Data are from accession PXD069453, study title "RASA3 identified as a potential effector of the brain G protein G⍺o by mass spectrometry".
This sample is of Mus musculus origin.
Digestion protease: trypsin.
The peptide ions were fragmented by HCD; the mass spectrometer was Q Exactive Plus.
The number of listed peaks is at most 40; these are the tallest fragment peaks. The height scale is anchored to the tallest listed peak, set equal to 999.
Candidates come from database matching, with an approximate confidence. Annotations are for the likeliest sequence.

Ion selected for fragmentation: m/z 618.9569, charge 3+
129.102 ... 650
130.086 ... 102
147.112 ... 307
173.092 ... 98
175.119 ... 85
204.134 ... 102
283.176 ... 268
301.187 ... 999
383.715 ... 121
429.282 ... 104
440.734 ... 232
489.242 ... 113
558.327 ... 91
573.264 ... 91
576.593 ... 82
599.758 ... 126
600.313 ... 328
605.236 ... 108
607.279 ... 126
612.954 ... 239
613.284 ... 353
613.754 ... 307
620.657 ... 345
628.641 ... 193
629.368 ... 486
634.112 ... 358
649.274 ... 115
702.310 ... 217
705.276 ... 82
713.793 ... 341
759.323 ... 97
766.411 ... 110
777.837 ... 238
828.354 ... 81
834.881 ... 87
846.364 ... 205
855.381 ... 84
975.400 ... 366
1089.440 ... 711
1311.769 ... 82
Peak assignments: 147.112 is y1 +K; 204.134 is y2 +G; 301.187 is y3 +P; 429.282 is y4 +K; 558.327 is y5 +E; 629.368 is y6 +A; 766.411 is y7 +H; 383.715 is y7²⁺; 440.734 is y8²⁺ +N; 573.264 is b5; 702.310 is b6 +E; 759.323 is b7 +G; 846.364 is b8 +S; 975.400 is b9 +E; 1089.440 is b10 +N; 613.754 is b11²⁺ +H; 649.274 is b12²⁺ +A; 713.793 is b13²⁺ +E; 777.837 is b14²⁺ +K; 129.102 is y1-H2O; 130.086 is y1-NH3; 283.176 is y3-H2O; 828.354 is b8-H2O; 605.236 is b11-NH3²⁺; 705.276 is b13-NH3²⁺; 612.954 is parent-H2O³⁺; 613.284 is parent-NH3³⁺
First choice: TRGEEEGSENHAEKPGK [99%]
Formula: C74H119N25O31; Explained intensity: 77%; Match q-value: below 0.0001; Source protein: Calmin (Clmn, Q8C5W0); Taxon: Mus musculus; Observed mass: 1853.849 Da; Order not shown by the fragments: T1-E5